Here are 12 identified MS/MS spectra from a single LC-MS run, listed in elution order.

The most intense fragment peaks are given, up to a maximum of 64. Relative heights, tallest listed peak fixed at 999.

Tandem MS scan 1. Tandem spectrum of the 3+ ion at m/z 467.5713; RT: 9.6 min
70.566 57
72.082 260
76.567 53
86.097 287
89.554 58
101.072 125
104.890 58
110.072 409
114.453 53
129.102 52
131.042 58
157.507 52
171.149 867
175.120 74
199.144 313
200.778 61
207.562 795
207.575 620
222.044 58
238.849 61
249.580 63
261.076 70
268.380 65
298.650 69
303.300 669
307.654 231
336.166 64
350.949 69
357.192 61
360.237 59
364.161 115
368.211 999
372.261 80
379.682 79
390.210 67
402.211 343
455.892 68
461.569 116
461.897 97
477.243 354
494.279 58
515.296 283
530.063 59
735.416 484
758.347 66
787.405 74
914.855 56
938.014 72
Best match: RSSALQSGHSSQR, almost certain, 99%
Theoretical neutral mass: 1399.6916 Da
Backbone bonds with an ion: 8 of 12
Source protein: AF4/FMR2 family member 4 (Aff4, Q9ESC8)
Annotation:
175.120	y1
390.210	y3
477.243	y4
307.654	y5 2+
336.166	y6 2+
379.682	y7 2+
402.211	b4
515.296	b5
787.405	b8
298.650	y5-H2O 2+
461.569	precursor-H2O 3+
461.897	precursor-NH3 3+
86.097	Imm-L/I
101.072	Imm-Q
110.072	Imm-H

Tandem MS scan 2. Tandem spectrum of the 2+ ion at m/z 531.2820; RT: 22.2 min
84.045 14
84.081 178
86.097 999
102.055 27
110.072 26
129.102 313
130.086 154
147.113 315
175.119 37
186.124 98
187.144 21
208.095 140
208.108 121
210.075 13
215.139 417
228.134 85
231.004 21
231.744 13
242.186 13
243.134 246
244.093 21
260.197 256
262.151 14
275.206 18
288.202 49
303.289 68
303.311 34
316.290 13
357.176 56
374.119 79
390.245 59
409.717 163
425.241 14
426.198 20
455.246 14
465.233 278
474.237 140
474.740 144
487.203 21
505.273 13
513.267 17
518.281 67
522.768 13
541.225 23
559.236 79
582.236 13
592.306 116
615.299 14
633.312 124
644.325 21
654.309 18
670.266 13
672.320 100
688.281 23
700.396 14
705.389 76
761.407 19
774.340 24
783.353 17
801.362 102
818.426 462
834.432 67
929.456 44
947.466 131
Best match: INELSDSRK, almost certain, 98%
Theoretical neutral mass: 1060.5513 Da
Backbone bonds with an ion: 7 of 8
Source protein: Centromere-associated protein E (Cenpe, Q6RT24)
Annotation:
147.113	y1
390.245	y3
505.273	y4
592.306	y5
705.389	y6
834.432	y7
474.740	y8 2+
228.134	b2
357.176	b3
672.320	b6
129.102	y1-H2O
130.086	y1-NH3
654.309	b6-H2O
644.325	a6
522.768	precursor-NH3 2+
84.045	Imm-E-H2O
84.081	Imm-K-NH3
86.097	Imm-L/I
102.055	Imm-E
Probable second peptide in the scan: IEGKDEEIK, charge 2, m/z 530.78; its peaks: b2 243.134, y2 260.197, y4 518.281, y5 633.312, y6 761.407, b7 801.362, y7 818.426, y8 947.466

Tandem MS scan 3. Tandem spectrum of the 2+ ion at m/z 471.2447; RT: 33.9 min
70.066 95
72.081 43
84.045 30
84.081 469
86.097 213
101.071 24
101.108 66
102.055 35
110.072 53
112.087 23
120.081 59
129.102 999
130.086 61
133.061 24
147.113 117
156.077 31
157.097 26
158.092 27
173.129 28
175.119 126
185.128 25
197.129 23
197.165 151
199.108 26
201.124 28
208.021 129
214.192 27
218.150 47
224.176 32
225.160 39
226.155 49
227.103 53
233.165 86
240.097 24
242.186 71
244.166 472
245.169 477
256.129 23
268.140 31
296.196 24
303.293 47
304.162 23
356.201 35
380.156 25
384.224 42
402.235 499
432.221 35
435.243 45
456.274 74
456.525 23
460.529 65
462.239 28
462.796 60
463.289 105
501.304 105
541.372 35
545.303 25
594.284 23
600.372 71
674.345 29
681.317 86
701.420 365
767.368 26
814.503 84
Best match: (-17.03)-QRELQER, highly likely, 90%
Theoretical neutral mass: 940.4726 Da
Backbone bonds with an ion: 5 of 6
Source protein: Nuclear receptor corepressor 2 (Ncor2, Q9WU42)
Annotation:
175.119	y1
304.162	y2
432.221	y3
545.303	y4
674.345	y5
268.140	b2
767.368	b6
158.092	y1-NH3
380.156	b3-NH3
84.045	a1
462.239	precursor-H2O 2+
86.097	Imm-L/I
101.071	Imm-Q
102.055	Imm-E
112.087	Imm-R-NH3
Probable second peptide in the scan: KITVVPSAK, charge 2, m/z 471.80; its peaks: y1 147.113, y2 218.150, b2 242.186, y4 402.235, y5 501.304, b5 541.372, y6 600.372, y7 701.420, y8 814.503

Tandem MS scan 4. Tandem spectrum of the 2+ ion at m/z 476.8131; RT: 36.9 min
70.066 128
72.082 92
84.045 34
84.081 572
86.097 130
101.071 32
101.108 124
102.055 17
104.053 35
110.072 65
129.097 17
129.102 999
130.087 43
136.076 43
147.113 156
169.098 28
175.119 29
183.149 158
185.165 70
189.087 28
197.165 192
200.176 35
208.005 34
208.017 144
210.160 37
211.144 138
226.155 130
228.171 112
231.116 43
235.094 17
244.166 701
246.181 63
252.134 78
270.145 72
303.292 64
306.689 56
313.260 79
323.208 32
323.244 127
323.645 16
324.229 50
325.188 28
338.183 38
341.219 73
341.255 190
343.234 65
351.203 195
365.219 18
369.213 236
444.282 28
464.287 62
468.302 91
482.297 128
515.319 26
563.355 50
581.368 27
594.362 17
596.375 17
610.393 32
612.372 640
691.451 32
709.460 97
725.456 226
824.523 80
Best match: KVIPATVPK, almost certain, 99%
Theoretical neutral mass: 951.6117 Da
Backbone bonds with an ion: 8 of 8
Source protein: Targeting protein for Xklp2 (Tpx2, A2APB8)
Annotation:
147.113	y1
244.166	y2
343.234	y3
444.282	y4
515.319	y5
612.372	y6
306.689	y6 2+
725.456	y7
824.523	y8
228.171	b2
341.255	b3
610.393	b6
709.460	b7
129.102	y1-H2O
130.087	y1-NH3
226.155	y2-H2O
594.362	y6-H2O
210.160	b2-H2O
211.144	b2-NH3
323.244	b3-H2O
324.229	b3-NH3
691.451	b7-H2O
101.108	a1
200.176	a2
313.260	a3
468.302	precursor-NH3 2+
169.098	internal-PA
252.134	internal-PAT-H2O
270.145	internal-PAT
369.213	internal-PATV
70.066	Imm-P
72.082	Imm-V
84.081	Imm-K-NH3
86.097	Imm-L/I

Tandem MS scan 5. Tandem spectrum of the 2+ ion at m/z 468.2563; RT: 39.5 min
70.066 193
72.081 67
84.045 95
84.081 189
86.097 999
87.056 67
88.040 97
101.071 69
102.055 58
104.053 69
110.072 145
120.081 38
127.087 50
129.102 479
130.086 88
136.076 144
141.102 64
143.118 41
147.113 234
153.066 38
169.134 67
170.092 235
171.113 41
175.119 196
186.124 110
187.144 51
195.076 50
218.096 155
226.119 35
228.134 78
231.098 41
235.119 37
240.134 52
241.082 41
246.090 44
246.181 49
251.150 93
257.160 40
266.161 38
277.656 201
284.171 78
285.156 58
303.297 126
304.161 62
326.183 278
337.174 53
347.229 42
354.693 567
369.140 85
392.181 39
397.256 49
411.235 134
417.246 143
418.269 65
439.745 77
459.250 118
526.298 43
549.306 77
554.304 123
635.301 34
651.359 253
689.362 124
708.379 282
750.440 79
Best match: GGIGPHLER, almost certain, 99%
Theoretical neutral mass: 934.4985 Da
Backbone bonds with an ion: 8 of 8
Source protein: RNA-binding protein 20 (Rbm20, Q3UQS8)
Annotation:
175.119	y1
304.161	y2
417.246	y3
554.304	y4
277.656	y4 2+
651.359	y5
326.183	y5 2+
708.379	y6
354.693	y6 2+
411.235	y7 2+
439.745	y8 2+
228.134	b3
285.156	b4
87.056	a2
257.160	a4
459.250	precursor-H2O 2+
143.118	internal-GI-CO
171.113	internal-GI
235.119	internal-PH
251.150	internal-HL
70.066	Imm-P
84.045	Imm-E-H2O
86.097	Imm-L/I
102.055	Imm-E
110.072	Imm-H

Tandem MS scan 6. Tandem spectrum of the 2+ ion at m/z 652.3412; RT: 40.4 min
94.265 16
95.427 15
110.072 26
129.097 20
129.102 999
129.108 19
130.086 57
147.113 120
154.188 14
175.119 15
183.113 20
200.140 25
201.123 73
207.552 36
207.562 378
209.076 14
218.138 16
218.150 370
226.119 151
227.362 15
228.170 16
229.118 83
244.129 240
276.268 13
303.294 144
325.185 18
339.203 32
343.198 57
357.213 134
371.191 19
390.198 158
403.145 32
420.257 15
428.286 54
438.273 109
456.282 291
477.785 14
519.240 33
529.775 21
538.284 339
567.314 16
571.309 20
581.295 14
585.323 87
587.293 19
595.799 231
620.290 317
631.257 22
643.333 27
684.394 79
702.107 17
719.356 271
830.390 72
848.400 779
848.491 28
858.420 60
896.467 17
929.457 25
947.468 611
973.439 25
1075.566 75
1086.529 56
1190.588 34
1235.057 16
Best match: IDKVEVTEGDAK, almost certain, 99%
Theoretical neutral mass: 1302.6667 Da
Backbone bonds with an ion: 10 of 11
Source protein: PHD finger protein 3 (Phf3, B2RQG2)
Annotation:
147.113	y1
218.150	y2
390.198	y4
519.240	y5
620.290	y6
719.356	y7
848.400	y8
947.468	y9
1075.566	y10
538.284	y10 2+
1190.588	y11
595.799	y11 2+
229.118	b2
357.213	b3
456.282	b4
585.323	b5
684.394	b6
1086.529	b10
129.102	y1-H2O
130.086	y1-NH3
200.140	y2-H2O
830.390	y8-H2O
929.457	y9-H2O
529.775	y10-NH3 2+
339.203	b3-H2O
438.273	b4-H2O
567.314	b5-H2O
896.467	b8-H2O
201.123	a2
428.286	a4
643.333	precursor-H2O 2+
228.170	internal-KV
244.129	internal-DK
343.198	internal-DKV
403.145	internal-TEGD

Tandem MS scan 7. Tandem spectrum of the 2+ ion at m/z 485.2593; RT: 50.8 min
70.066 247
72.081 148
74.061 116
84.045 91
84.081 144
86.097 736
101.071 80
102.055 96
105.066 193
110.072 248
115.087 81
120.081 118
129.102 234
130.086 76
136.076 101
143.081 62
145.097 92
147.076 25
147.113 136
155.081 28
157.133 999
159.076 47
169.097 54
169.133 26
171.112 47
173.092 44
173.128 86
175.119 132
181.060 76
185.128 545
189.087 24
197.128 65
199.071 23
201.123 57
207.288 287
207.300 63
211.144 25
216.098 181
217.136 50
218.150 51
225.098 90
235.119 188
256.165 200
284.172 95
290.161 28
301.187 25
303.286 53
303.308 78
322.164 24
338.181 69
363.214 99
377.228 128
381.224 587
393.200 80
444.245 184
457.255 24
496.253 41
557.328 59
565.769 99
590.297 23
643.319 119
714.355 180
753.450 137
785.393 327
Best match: ALAAFDPHK, almost certain, 99%
Theoretical neutral mass: 968.5080 Da
Backbone bonds with an ion: 7 of 8
Source protein: Mitotic deacetylase associated SANT domain protein (Mideas, E9Q2I4)
Annotation:
147.113	y1
284.172	y2
381.224	y3
496.253	y4
643.319	y5
322.164	y5 2+
714.355	y6
785.393	y7
393.200	y7 2+
185.128	b2
256.165	b3
129.102	y1-H2O
130.086	y1-NH3
363.214	y3-H2O
157.133	a2
115.087	internal-AA-CO
143.081	internal-AA
235.119	internal-PH
70.066	Imm-P
84.081	Imm-K-NH3
86.097	Imm-L/I
110.072	Imm-H
120.081	Imm-F

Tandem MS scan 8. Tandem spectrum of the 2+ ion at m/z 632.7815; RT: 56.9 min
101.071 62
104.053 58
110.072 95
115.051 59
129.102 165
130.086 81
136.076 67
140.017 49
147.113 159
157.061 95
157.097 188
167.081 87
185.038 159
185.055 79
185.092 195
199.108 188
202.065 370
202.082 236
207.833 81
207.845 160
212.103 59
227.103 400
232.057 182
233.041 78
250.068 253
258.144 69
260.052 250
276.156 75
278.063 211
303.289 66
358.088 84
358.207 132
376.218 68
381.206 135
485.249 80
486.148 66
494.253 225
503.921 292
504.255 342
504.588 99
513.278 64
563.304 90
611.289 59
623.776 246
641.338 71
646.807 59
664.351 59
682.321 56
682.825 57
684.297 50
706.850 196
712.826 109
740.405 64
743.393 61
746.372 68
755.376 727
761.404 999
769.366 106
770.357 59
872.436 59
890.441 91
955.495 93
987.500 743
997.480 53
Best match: QC(+45.99)PEPTSTVEK, almost certain, 99%
Theoretical neutral mass: 1263.5475 Da
Backbone bonds with an ion: 7 of 10
Source protein: Probable helicase senataxin (Setx, A2AKX3)
Annotation:
147.113	y1
276.156	y2
563.304	y5
664.351	y6
761.404	y7
381.206	y7 2+
890.441	y8
987.500	y9
494.253	y9 2+
278.063	b2
129.102	y1-H2O
130.086	y1-NH3
258.144	y2-H2O
743.393	y7-H2O
872.436	y8-H2O
485.249	y9-H2O 2+
260.052	b2-H2O
358.088	b3-NH3
486.148	b4-H2O
101.071	a1
250.068	a2
623.776	precursor-H2O 2+
199.108	internal-PT
227.103	internal-PE
Probable second peptide in the scan: SNPSPPSAAMGSAVQHSAAK, charge 3, m/z 632.31; its peaks: b2 202.082, y4 376.218, y5 513.278, y6 641.338, y7 740.405, y10 955.495

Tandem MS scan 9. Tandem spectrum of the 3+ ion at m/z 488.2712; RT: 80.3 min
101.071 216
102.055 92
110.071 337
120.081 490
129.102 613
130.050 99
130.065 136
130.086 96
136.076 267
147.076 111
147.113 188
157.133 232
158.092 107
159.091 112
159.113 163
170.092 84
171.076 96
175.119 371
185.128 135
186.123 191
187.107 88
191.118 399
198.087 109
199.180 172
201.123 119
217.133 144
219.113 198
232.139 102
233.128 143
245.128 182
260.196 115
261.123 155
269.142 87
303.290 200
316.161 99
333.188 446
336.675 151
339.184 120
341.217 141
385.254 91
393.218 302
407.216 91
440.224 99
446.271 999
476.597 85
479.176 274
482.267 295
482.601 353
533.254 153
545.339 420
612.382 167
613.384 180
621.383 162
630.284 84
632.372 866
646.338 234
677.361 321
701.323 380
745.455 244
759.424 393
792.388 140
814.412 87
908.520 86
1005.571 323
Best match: QSGGKPYLSVITGR, almost certain, 99%
Theoretical neutral mass: 1461.7940 Da
Backbone bonds with an ion: 9 of 13
Source protein: NEDD4-binding protein 2-like 2 (N4bp2, F8VQG7)
Annotation:
175.119	y1
232.139	y2
333.188	y3
446.271	y4
545.339	y5
632.372	y6
745.455	y7
908.520	y8
1005.571	y9
158.092	y1-NH3
316.161	y3-NH3
198.087	b2-H2O
440.224	b5-H2O
269.142	b6-H2O 2+
701.323	b7-NH3
814.412	b8-NH3
407.216	b8-H2O 2+
101.071	a1
482.267	precursor-H2O 3+
482.601	precursor-NH3 3+
159.113	internal-SV-CO
186.123	internal-GK
187.107	internal-SV
201.123	internal-LS
233.128	internal-PY-CO
261.123	internal-PY
136.076	Imm-Y

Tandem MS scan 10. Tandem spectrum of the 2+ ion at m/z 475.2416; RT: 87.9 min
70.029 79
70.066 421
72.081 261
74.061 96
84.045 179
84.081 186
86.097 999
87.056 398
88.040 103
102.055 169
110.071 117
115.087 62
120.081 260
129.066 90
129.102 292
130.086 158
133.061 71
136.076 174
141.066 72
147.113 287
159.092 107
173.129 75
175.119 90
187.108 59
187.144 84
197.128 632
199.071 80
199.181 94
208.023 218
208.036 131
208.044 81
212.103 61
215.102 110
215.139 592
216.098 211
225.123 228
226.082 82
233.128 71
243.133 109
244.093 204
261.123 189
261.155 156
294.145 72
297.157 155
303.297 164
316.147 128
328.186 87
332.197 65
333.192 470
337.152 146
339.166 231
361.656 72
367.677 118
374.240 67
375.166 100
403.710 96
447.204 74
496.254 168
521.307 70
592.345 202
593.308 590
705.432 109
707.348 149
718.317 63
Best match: ELNPYWK, almost certain, 99%
Theoretical neutral mass: 948.4705 Da
Backbone bonds with an ion: 5 of 6
Source protein: CWF19-like protein 2 (Cwf19l2, Q8BG79)
Annotation:
147.113	y1
333.192	y2
496.254	y3
593.308	y4
297.157	y4 2+
707.348	y5
243.133	b2
129.102	y1-H2O
130.086	y1-NH3
225.123	b2-H2O
339.166	b3-H2O
102.055	a1
215.139	a2
212.103	internal-NP
233.128	internal-PY-CO
261.123	internal-PY
375.166	internal-NPY
447.204	internal-PYW
70.066	Imm-P
84.045	Imm-E-H2O
84.081	Imm-K-NH3
86.097	Imm-L/I
87.056	Imm-N
136.076	Imm-Y
159.092	Imm-W

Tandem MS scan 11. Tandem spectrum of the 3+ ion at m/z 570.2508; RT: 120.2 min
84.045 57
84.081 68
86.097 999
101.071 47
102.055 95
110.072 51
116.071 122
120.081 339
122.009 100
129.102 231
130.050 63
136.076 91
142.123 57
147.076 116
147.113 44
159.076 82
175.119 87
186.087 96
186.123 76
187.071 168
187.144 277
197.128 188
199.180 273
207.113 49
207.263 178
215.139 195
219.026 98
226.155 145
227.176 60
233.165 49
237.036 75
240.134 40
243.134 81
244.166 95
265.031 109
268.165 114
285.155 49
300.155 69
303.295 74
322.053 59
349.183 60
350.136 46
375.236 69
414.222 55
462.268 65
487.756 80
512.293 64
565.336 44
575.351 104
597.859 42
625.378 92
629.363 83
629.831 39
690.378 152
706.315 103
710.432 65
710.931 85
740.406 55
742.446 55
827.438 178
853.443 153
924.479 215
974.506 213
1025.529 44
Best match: C(+45.99)DGEANVFSDLHSLR, almost certain, 99%
Theoretical neutral mass: 1707.7345 Da
Backbone bonds with an ion: 10 of 14
Source protein: LINE-1 type transposase domain-containing protein 1 (L1td1, Q587J6)
Annotation:
175.119	y1
375.236	y3
512.293	y4
625.378	y5
740.406	y6
827.438	y7
414.222	y7 2+
974.506	y8
487.756	y8 2+
629.831	y11 2+
265.031	b2
322.053	b3
122.009	a1
237.036	a2
285.155	internal-ANV
350.136	internal-FSD
84.045	Imm-E-H2O
86.097	Imm-L/I
102.055	Imm-E
110.072	Imm-H
120.081	Imm-F

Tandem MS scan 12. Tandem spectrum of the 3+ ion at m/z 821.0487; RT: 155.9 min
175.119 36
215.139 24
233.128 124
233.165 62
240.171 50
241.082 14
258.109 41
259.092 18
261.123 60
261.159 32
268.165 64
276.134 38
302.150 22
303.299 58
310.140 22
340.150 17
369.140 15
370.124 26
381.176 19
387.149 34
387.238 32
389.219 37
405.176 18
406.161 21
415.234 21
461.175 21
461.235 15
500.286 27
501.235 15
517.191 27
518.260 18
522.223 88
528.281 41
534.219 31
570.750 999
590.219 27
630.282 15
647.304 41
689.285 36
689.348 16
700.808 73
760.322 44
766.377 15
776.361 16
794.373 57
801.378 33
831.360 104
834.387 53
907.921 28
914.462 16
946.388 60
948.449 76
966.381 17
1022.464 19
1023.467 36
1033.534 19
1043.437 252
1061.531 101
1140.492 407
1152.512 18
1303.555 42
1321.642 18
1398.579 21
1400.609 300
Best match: LFQEEFPGIPYPPDAAVEC(+45.99)HR, almost certain, 99%
Theoretical neutral mass: 2460.1242 Da
Backbone bonds with an ion: 17 of 20
Annotation:
175.119	y1
461.175	y3
590.219	y4
689.285	y5
760.322	y6
831.360	y7
946.388	y8
1043.437	y9
522.223	y9 2+
1140.492	y10
570.750	y10 2+
1303.555	y11
1400.609	y12
700.808	y12 2+
834.387	y15 2+
907.921	y16 2+
261.159	b2
389.219	b3
518.260	b4
647.304	b5
794.373	b6
948.449	b8
1061.531	b9
1321.642	b11
501.235	b4-NH3
630.282	b5-NH3
776.361	b6-H2O
233.165	a2
766.377	a6
1033.534	a9
233.128	internal-PY-CO
241.082	internal-EE-H2O
258.109	internal-QE
259.092	internal-EE
261.123	internal-PY
268.165	internal-PGI
276.134	internal-FQ
302.150	internal-FPG
310.140	internal-PPD
369.140	internal-QEE-H2O
381.176	internal-PPDA
387.149	internal-QEE
405.176	internal-FQE
406.161	internal-EEF
415.234	internal-FPGI
528.281	internal-PGIPY
534.219	internal-FQEE

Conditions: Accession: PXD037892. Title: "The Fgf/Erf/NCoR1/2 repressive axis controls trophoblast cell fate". Sample origin: Mus musculus. Sample details: strain: TSGFP trophoblast stem cell line; material: trophoblast stem cells; genotype: Tbl1x-3xFlag overexpression; treatment: PD0325901; dose: 3 µM; extract: anti-FLAG co-immunoprecipitation of nuclear extract, on-bead digest; method: Q Exactive HF. The digesting enzyme was trypsin. The fragments were produced by HCD.